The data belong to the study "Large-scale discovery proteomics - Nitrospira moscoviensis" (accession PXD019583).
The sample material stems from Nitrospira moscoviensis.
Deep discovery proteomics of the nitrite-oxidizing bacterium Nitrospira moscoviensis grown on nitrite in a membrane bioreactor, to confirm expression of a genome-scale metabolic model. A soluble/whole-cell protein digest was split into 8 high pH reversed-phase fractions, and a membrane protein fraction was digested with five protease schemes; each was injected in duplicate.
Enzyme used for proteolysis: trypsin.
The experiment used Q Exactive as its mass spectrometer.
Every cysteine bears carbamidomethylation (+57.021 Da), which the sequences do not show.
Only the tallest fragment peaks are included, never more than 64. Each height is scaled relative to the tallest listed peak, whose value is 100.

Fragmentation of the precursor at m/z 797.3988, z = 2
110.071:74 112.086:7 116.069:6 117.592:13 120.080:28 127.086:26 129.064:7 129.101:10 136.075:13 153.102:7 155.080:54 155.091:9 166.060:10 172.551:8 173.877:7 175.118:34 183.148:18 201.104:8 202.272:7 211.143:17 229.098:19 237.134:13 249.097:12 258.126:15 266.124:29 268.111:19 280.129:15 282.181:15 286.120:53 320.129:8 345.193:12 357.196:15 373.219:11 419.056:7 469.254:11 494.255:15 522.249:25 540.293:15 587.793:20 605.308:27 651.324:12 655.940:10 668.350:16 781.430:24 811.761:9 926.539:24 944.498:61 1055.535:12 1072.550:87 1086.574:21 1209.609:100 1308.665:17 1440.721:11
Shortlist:
- GPMVHQYLQAFFR (confidence 99%)
Molecular formula: C75H108N20O17S
Calculated mass: 1592.7922 Da
Precursor error: -5.7 ppm
Intensity explained: 72%
Bonds covered: 10 of 12
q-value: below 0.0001
Fragment assignments:
- Imm-H, 110.071
- Imm-R-17, 112.086
- Imm-F, 120.080
- a2, 127.086
- Imm-Y, 136.075
- b2, 155.080
- y1, 175.118
- internal PM-28, 201.104
- internal PM, 229.098
- internal VH, 237.134
- a3, 258.126
- internal HQ, 266.124
- b3-18, 268.111
- b3, 286.120
- y3, 469.254
- a5, 494.255
- b5, 522.249
- y4, 540.293
- y9^2+, 605.308
- y5-17, 651.324
- y5, 668.350
- y6, 781.430
- y7, 944.498
- y8-17, 1055.535
- y8, 1072.550
- y9, 1209.609
- y10, 1308.665